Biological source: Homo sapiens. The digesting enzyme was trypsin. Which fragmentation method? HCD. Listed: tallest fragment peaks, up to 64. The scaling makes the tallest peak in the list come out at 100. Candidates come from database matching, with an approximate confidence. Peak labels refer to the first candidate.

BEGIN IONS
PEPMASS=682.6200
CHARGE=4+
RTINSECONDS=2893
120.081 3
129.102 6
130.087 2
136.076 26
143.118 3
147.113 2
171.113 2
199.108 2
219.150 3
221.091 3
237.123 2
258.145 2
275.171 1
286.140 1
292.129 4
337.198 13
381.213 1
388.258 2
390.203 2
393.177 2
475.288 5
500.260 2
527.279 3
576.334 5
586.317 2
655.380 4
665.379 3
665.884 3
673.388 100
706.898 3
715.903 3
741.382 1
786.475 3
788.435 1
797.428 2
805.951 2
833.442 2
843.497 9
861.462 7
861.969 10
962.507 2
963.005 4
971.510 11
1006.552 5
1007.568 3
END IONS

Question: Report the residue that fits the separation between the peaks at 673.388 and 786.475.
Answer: Subtraction gives 113.087, which matches the residue mass of leucine or isoleucine (L/I) (113.084).

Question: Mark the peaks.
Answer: 129.102 = y1-H2O | 130.087 = y1-NH3 | 136.076 = Imm-Y | 143.118 = int GI-CO | 147.113 = y1 | 171.113 = int GI | 199.108 = int PT | 221.091 = int YG | 258.145 = y2-NH3 | 275.171 = y2 | 286.140 = int PTS | 292.129 = int YQ | 337.198 = y6^2+ | 388.258 = y3 | 393.177 = int TYQ | 475.288 = y4 | 527.279 = int PTSLQ | 576.334 = y5 | 655.380 = y6-H2O | 665.379 = b11^2+ | 665.884 = b11^2+ isotope | 673.388 = y6 | 706.898 = b12-H2O^2+ | 715.903 = b12^2+ | 786.475 = y7 | 788.435 = b13-H2O^2+ | 797.428 = b13^2+ | 833.442 = b7 | 843.497 = y8 | 861.462 = b14^2+ | 861.969 = b14^2+ isotope | 962.507 = b16-H2O^2+ | 963.005 = b16-NH3^2+ | 971.510 = b16^2+ | 1006.552 = y9

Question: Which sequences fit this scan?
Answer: ALKYLEDNRILTYQYGIPTSLQK, 90%

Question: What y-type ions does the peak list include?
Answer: y1, y2, y3, y4, y5, y6, y7, y8 and y9.

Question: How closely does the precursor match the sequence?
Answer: Theory gives m/z 682.6234; the error is then -4.9 ppm.

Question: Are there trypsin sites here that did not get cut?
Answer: Cleavage was missed after K3 and R9, for a total of 2.

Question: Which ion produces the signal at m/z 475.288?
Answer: The peak at m/z 475.288 is the ion y4, which here means the last 4 residues (SLQK), charge 1+.